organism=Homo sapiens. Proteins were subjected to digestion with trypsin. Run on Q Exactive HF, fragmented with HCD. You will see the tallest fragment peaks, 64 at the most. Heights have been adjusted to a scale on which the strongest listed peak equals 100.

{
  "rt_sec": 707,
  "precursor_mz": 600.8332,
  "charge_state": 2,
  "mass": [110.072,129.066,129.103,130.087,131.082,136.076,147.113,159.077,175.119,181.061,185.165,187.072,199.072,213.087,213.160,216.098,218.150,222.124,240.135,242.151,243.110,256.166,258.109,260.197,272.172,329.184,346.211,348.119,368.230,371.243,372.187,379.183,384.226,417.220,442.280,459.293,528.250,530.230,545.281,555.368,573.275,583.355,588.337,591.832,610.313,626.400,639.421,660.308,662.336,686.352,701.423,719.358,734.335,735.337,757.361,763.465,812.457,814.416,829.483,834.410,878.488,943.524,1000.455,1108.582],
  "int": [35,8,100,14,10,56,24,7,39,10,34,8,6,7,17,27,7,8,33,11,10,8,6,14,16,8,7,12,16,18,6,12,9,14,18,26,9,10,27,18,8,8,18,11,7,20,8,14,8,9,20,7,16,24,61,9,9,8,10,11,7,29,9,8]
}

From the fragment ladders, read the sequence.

Precursor m/z 600.8332, charge 2+, neutral mass 1199.652 Da.

y ladder, starting at 19.018 for water plus a proton, read from the C-terminus:
y1 147.113: +128.095 = K
y2 260.197: +113.084 = L/I
y4 459.293: +199.096 = a gap that fits A + Q (order open)
y5 588.337: +129.044 = E
y6 701.423: +113.086 = L/I
y7 829.483: +128.060 = Q
y8 943.524: +114.041 = N
Subtracting the last y ion from MH+: 257.14 = a gap that fits A + W, or E + K, or R + T (order open)

Reading, N- to C-terminus: (257.14 Da)NQLE(199.096 Da)LK (unresolved stretches are given as masses). Each L may be isoleucine.

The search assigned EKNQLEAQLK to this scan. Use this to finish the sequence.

EK weighs 257.138, for the gap of 257.14.
AQ weighs 199.096, for the gap of 199.096.
Calculated mass 1199.651 Da; observed 1199.652 Da.

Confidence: 99%
Assignments: 147.113 -> y1; 260.197 -> y2; 459.293 -> y4; 588.337 -> y5; 701.423 -> y6; 829.483 -> y7; 943.524 -> y8; 372.187 -> b3; 129.103 -> y1-H2O; 130.087 -> y1-NH3; 812.457 -> y7-NH3; 240.135 -> b2-H2O; 591.832 -> precursor-H2O^2+
Another precursor seems to contribute: SQM(ox)NSQTEDHALAPVR/3 at m/z 600.62, with 175.119 -> y1; 216.098 -> b2; 371.243 -> y3; 442.280 -> y4; 626.400 -> y6; 878.488 -> y8; 1108.582 -> y10